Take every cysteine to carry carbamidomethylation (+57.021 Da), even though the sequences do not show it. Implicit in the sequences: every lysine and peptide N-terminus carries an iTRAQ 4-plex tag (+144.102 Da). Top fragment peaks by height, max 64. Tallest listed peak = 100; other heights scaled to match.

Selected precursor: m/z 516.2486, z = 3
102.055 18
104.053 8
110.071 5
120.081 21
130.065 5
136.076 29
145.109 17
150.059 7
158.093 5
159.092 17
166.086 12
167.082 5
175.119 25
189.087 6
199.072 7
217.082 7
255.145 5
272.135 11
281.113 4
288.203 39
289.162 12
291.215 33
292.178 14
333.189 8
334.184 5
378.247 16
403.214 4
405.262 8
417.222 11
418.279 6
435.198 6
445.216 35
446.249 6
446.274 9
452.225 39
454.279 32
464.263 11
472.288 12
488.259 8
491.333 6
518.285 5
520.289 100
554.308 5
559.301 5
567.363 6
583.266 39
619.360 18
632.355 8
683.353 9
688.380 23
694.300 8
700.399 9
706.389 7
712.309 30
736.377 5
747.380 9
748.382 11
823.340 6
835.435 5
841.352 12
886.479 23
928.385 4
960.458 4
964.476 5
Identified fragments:
102.055: immonium E
104.053: immonium M
120.081: immonium F
136.076: immonium Y
145.109: whole tag
158.093: y1-NH3
175.119: y1
189.087: internal SE-CO
199.072: internal SE-H2O
217.082: internal SE
272.135: y2-NH3
289.162: y2
292.178: b1
405.262: b2
435.198: y3-NH3
452.225: y3
520.289: b3
583.266: y4
619.360: b4
688.380: b5-H2O
694.300: y5-H2O
706.389: b5
712.309: y5
823.340: y6-H2O
835.435: b6
841.352: y6
928.385: y7
964.476: b7
Rank 1: FLDVSEEMYNR (0.99)
Modified residues: only the fixed ones
Elemental formula: C65[13C]3H103N16[15N]O22S
Theoretical neutral mass: 1545.7255 Da
Error: -1.0 ppm
Share of listed intensity explained: 55%
Cleavages seen: 10 of 10
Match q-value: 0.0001
Taxon: Mus musculus
Neutral mass: 1545.724 Da
Specificity: one end was not made by the enzyme
Stretches of unproven order: none

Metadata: The sample was taken from Mus musculus. Experimental condition: material: sperm; itraq mix: Cmtm4 knockout and wild type. Digestion protease: trypsin. Instrument used: Q Exactive.